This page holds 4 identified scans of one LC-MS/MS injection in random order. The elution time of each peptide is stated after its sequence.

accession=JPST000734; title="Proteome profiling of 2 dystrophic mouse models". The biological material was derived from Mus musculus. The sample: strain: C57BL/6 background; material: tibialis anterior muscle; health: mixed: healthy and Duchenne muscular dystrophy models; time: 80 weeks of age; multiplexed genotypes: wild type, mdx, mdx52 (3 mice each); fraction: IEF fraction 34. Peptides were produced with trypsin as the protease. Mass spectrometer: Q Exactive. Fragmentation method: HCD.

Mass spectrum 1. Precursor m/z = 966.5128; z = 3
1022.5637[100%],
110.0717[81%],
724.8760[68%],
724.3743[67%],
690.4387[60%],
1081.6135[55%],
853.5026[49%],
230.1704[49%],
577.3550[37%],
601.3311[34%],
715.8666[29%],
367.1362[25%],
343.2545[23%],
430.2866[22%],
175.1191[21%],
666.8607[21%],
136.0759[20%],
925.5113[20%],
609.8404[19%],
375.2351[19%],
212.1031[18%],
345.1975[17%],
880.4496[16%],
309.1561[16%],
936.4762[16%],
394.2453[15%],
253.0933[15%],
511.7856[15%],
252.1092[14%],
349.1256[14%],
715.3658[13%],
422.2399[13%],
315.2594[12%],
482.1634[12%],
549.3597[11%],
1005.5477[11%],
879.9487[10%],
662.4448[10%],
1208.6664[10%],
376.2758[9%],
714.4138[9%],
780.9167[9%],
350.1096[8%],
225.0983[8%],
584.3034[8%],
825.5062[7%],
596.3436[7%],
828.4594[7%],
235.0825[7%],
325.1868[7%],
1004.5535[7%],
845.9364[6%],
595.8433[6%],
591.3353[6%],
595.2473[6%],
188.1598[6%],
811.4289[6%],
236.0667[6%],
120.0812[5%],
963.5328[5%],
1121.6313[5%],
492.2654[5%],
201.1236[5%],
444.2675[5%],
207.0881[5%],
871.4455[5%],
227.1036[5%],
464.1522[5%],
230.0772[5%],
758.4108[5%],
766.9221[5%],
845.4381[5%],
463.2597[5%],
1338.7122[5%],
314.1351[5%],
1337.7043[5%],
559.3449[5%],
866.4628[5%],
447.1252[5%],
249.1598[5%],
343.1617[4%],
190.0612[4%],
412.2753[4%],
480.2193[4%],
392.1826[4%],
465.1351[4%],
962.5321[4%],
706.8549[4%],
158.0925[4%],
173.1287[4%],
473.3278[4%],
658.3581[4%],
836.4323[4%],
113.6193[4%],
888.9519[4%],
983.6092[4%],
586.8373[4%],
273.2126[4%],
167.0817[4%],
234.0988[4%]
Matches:
  (tmt)-LSFLYLDHNDLESVPPNLPESLR (confidence 99%)
Marked peaks:
- immonium H, 110.0717
- immonium F, 120.0812
- immonium Y, 136.0759
- y(1)-NH3, 158.0925
- int. SL-CO, 173.1287
- y(1), 175.1191
- int. SL, 201.1236
- int. PN, 212.1031
- int. DH-CO, 225.0983
- int. PE, 227.1036
- int. ND, 230.0772
- cleaved tag, 230.1704
- int. HN, 252.1092
- int. DH, 253.0933
- int. PPN, 309.1561
- int. PES, 314.1351
- a(1), 315.2594
- int. PNL, 325.1868
- int. NDL, 343.1617
- b(1), 343.2545
- int. DHN, 367.1362
- y(3), 375.2351
- int. YLD, 392.1826
- b(2)-H2O, 412.2753
- int. PPNL, 422.2399
- b(2), 430.2866
- y(8)++, 463.2597
- int. LDHN, 480.2193
- int. DHND, 482.1634
- y(9)++, 511.7856
- a(3), 549.3597
- b(3)-H2O, 559.3449
- b(3), 577.3550
- y(5)-NH3, 584.3034
- y(5), 601.3311
- b(8)++, 609.8404
- a(4), 662.4448
- b(9)++, 666.8607
- b(4), 690.4387
- y(6), 714.4138
- b(10)-H2O++, 715.3658
- b(10)-NH3++, 715.8666
- b(10)++, 724.3743
- b(10)++ isotope, 724.8760
- b(11)++, 780.9167
- y(7)-NH3, 811.4289
- a(5), 825.5062
- y(7), 828.4594
- b(12)-H2O++, 836.4323
- b(12)++, 845.4381
- b(12)++ isotope, 845.9364
- b(5), 853.5026
- b(13)-H2O++, 879.9487
- b(13)-H2O++ isotope, 880.4496
- b(13)++, 888.9519
- y(8), 925.5113
- y(9)-H2O, 1004.5535
- y(9), 1022.5637
- b(7), 1081.6135
- y(10), 1121.6313
- y(11), 1208.6664
- y(12), 1337.7043
- y(12) isotope, 1338.7122
Recorded at 56.9 min

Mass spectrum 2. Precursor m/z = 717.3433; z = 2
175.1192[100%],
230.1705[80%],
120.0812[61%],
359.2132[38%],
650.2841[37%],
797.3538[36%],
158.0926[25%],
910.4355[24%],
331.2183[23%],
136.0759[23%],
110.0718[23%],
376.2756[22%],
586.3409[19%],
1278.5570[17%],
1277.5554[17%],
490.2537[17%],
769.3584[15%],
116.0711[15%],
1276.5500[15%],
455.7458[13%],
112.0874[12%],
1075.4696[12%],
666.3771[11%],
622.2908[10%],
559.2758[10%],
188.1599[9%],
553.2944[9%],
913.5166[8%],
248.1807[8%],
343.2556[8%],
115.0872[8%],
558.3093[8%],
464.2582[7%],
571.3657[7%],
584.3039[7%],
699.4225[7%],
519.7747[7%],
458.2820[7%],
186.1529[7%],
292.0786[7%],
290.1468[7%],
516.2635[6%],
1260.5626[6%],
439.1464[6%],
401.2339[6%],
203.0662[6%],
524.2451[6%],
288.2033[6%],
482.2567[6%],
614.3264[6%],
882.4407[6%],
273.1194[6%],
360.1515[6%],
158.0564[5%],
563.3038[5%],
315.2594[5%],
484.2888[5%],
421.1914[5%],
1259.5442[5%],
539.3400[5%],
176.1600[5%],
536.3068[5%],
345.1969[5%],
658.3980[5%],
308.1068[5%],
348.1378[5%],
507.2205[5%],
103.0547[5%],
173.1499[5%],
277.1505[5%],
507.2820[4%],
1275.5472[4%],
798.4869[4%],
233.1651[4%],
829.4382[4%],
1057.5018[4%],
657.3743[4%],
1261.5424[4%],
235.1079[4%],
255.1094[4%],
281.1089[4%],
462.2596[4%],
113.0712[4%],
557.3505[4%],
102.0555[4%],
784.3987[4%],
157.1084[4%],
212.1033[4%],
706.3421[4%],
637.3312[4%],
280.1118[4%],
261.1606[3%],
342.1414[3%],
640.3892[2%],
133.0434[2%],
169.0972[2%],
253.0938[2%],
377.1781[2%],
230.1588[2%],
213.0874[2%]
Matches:
  (tmt)-EMC(cam)FLFSDR (confidence 99%)
Marked peaks:
- immonium E, 102.0555
- immonium R-NH3, 112.0874
- immonium F, 120.0812
- immonium C(cam), 133.0434
- y(1)-H2O, 157.1084
- y(1)-NH3, 158.0926
- y(1), 175.1192
- int. SD, 203.0662
- cleaved tag, 230.1705
- int. FL-CO, 233.1651
- int. FS, 235.1079
- int. FL, 261.1606
- y(2)-NH3, 273.1194
- int. C(cam)F-CO, 280.1118
- y(2), 290.1468
- int. MC(cam), 292.0786
- int. C(cam)F, 308.1068
- a(1), 331.2183
- b(1), 359.2132
- y(3)-NH3, 360.1515
- y(3), 377.1781
- int. C(cam)FL, 421.1914
- int. MC(cam)F, 439.1464
- a(2), 462.2596
- b(2), 490.2537
- y(4)-NH3, 507.2205
- y(4), 524.2451
- a(3), 622.2908
- y(5), 637.3312
- b(3), 650.2841
- a(4), 769.3584
- y(6), 784.3987
- b(4), 797.3538
- a(5), 882.4407
- b(5), 910.4355
- b(6), 1057.5018
- y(8), 1075.4696
Recorded at 51.7 min

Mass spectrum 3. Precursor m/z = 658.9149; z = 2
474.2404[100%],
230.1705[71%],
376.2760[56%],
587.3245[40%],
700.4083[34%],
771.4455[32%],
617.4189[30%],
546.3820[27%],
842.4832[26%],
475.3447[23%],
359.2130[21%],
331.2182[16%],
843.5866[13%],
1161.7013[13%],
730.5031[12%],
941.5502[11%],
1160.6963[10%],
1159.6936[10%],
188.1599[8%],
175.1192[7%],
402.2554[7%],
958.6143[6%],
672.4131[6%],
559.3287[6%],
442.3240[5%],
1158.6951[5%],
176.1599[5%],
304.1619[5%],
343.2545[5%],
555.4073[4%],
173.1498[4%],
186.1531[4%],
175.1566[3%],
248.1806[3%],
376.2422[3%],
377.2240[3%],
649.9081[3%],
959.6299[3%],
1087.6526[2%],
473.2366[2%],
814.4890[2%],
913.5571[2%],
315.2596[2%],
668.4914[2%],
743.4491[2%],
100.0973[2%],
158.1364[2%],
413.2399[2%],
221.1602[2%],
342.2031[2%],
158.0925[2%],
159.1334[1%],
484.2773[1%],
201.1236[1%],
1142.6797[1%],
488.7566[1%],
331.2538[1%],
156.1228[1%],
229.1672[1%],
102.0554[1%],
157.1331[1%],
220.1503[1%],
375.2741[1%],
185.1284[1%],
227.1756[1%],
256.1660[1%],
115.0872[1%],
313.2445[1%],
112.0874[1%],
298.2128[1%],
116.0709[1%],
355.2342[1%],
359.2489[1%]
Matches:
  (tmt)-EDLLAAVK(tmt) (confidence 99%)
Marked peaks:
- immonium E, 102.0554
- int. LA-CO, 157.1331
- int. LA, 185.1284
- int. LL, 227.1756
- cleaved tag, 230.1705
- int. LAA, 256.1660
- int. LLA, 298.2128
- a(1), 331.2182
- int. DLL, 342.2031
- int. LAAV, 355.2342
- b(1), 359.2130
- y(1)-NH3, 359.2489
- y(1), 376.2760
- int. DLLA, 413.2399
- b(2), 474.2404
- y(2), 475.3447
- y(3), 546.3820
- a(3), 559.3287
- b(3), 587.3245
- y(4), 617.4189
- parent-H2O++, 649.9081
- a(4), 672.4131
- b(4), 700.4083
- y(5), 730.5031
- a(5), 743.4491
- b(5), 771.4455
- a(6), 814.4890
- b(6), 842.4832
- y(6), 843.5866
- a(7), 913.5571
- b(7), 941.5502
- y(7), 958.6143
Recorded at 49.3 min

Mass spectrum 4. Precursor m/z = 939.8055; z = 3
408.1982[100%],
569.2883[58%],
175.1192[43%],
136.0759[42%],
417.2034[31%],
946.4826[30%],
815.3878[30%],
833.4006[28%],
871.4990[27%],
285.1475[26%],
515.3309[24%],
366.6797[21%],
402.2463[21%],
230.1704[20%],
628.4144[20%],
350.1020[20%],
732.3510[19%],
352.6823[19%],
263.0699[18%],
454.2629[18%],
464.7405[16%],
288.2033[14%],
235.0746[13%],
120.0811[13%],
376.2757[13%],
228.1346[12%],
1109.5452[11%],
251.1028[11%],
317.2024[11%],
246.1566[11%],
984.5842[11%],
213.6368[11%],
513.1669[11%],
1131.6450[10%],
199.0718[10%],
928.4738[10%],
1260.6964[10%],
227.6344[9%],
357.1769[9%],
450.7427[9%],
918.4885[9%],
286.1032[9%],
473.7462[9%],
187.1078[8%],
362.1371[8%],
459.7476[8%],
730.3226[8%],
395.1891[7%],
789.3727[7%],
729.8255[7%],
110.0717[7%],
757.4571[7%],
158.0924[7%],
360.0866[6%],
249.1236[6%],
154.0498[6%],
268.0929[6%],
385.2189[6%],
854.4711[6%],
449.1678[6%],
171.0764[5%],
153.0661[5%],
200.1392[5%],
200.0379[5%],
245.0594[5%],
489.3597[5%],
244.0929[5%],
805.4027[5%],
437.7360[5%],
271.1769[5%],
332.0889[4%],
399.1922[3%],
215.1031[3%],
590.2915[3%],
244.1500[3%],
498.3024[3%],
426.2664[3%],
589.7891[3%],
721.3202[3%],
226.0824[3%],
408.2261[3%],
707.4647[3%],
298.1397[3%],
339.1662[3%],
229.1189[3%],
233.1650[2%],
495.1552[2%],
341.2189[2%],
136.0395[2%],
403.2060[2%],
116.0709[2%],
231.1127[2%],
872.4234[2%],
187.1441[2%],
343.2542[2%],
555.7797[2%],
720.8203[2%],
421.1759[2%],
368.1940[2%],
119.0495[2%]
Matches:
  (tmt)-SHDYTIYSM(ox)DVEFINEILNIR (confidence 99%)
Marked peaks:
- immonium H, 110.0717
- immonium F, 120.0811
- immonium Y, 136.0759
- y(1)-NH3, 158.0924
- y(1), 175.1192
- int. DV-CO, 187.1078
- int. IN-CO, 200.1392
- int. DV, 215.1031
- int. NE-H2O, 226.0824
- b(2)++, 227.6344
- int. IN, 228.1346
- int. VE, 229.1189
- cleaved tag, 230.1704
- int. SM(ox), 235.0746
- int. NE, 244.0929
- int. YS, 251.1028
- int. M(ox)D, 263.0699
- y(2)-NH3, 271.1769
- b(3)++, 285.1475
- y(2), 288.2033
- b(1), 317.2024
- int. SM(ox)D-H2O, 332.0889
- int. INE-H2O, 339.1662
- int. ILN, 341.2189
- int. SM(ox)D, 350.1020
- int. INE, 357.1769
- int. M(ox)DV, 362.1371
- b(4)++, 366.6797
- y(3)-NH3, 385.2189
- y(3), 402.2463
- b(5)-H2O++, 408.1982
- b(5)++, 417.2034
- a(2), 426.2664
- int. SM(ox)DV, 449.1678
- b(2), 454.2629
- b(6)-H2O++, 464.7405
- b(6)++, 473.7462
- y(4)-NH3, 498.3024
- int. YSM(ox)D, 513.1669
- y(4), 515.3309
- b(3), 569.2883
- b(8)-H2O++, 589.7891
- b(8)-H2O++ isotope, 590.2915
- y(5), 628.4144
- b(10)-H2O++, 720.8203
- b(10)-H2O++ isotope, 721.3202
- b(10)++, 729.8255
- b(10)++ isotope, 730.3226
- b(4), 732.3510
- y(6), 757.4571
- a(5), 805.4027
- b(5)-H2O, 815.3878
- b(5), 833.4006
- y(7)-NH3, 854.4711
- y(7), 871.4990
- a(6), 918.4885
- b(6)-H2O, 928.4738
- b(6), 946.4826
- y(8), 984.5842
- b(7), 1109.5452
- y(9), 1131.6450
- y(10), 1260.6964
Recorded at 59.9 min